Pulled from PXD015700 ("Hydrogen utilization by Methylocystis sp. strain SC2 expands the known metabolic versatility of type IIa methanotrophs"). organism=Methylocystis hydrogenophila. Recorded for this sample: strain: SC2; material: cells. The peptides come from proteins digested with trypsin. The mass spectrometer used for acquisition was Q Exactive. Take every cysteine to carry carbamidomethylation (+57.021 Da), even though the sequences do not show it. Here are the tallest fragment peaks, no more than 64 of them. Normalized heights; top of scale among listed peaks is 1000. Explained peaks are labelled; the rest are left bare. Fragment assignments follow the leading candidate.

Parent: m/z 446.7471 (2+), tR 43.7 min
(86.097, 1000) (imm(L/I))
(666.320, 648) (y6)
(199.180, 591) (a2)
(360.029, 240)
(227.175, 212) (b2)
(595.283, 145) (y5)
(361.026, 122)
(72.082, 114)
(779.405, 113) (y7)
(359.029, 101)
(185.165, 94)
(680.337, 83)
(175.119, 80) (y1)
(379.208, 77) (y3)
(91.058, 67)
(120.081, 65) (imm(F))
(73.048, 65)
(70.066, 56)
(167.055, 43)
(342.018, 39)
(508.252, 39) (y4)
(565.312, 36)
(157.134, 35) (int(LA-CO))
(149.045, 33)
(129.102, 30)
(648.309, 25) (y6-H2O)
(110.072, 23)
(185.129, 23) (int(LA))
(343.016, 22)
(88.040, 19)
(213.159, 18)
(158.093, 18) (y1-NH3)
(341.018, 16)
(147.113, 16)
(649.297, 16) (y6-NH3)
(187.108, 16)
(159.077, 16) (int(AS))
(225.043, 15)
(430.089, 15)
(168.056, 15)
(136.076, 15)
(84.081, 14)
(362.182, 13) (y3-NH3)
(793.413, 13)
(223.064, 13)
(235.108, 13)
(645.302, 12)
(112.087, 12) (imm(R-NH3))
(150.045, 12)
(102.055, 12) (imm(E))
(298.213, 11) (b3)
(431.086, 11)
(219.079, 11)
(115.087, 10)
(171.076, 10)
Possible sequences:
- LLASEGFR | 99%
Modified residues: none
Calculated mass: 891.4814 Da
Error: -2.0 ppm
Share of listed intensity explained: 69%
Backbone bonds with an ion: 6 of 7
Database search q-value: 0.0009
Residues the ladder does not order: G6-F7